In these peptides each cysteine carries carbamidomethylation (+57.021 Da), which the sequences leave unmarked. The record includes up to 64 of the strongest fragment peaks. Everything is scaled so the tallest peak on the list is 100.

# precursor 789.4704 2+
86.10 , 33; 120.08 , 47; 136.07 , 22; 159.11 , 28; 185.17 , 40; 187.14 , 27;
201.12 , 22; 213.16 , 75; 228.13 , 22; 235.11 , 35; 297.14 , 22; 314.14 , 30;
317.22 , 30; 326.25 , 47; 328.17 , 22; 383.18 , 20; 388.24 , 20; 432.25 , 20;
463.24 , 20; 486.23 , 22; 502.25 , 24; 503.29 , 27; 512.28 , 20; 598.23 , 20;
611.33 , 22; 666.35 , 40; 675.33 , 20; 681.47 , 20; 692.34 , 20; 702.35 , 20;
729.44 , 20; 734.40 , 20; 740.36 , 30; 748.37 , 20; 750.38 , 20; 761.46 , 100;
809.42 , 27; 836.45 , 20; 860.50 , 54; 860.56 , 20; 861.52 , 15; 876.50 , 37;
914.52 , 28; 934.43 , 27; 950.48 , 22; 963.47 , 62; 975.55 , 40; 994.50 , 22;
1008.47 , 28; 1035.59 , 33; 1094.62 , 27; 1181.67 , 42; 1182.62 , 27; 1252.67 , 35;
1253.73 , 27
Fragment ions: 317.22 (y3 +GLK) | 761.46 (y7) | 1094.62 (y10 +SFV) | 1181.67 (y11 +S) | 1252.67 (y12 +A) | 213.16 (b2 +VL) | 326.25 (b3 +L) | 914.52 (b9) | 86.10 (immonium L/I) | 120.08 (immonium F)
ID: VLLASSFVPIYAGLK
Confidence: near certain
Modified residues: none
Chemical formula: C77H124N16O19
Theoretical neutral mass: 1576.9229 Da
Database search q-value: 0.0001
Protein: Patatin-like phospholipase domain-containing protein 4 (PNPLA4, P41247)
Residues: 138-152

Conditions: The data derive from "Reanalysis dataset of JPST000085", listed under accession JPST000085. This sample is of Homo sapiens origin. The protein sample was treated with trypsin for digestion. Mass spectrometer used: TripleTOF 5600.